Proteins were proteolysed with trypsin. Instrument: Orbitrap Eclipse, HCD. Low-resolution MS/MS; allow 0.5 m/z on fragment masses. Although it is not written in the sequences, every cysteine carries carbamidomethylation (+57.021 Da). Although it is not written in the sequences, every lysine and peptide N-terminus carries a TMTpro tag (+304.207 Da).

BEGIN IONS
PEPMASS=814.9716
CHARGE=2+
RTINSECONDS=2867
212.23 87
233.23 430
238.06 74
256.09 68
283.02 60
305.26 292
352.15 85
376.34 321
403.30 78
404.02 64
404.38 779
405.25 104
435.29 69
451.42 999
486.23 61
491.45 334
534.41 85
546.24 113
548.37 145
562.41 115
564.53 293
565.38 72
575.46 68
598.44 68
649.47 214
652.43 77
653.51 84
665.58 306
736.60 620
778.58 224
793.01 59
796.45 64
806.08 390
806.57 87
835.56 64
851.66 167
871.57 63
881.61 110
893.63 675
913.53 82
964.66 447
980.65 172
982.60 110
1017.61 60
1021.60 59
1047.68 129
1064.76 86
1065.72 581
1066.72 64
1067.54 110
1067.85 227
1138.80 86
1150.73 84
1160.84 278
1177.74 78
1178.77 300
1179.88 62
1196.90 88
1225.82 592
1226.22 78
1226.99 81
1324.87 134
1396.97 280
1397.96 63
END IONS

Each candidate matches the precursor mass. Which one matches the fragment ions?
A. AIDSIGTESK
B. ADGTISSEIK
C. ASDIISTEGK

Which one? B, ADGTISSEIK.

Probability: 95%
Fragment ions:
  376.34 b1
  451.42 y1
  491.45 b2
  548.37 b3
  564.53 y2
  565.38 y2 13C
  649.47 b4
  806.08 precursor-H2O 2+
  980.65 y6
  1047.68 b8-H2O
  1064.76 y7-NH3
  1065.72 b8
  1066.72 b8 13C
  1138.80 y8
  1150.73 a9
  1178.77 b9
  1179.88 b9 13C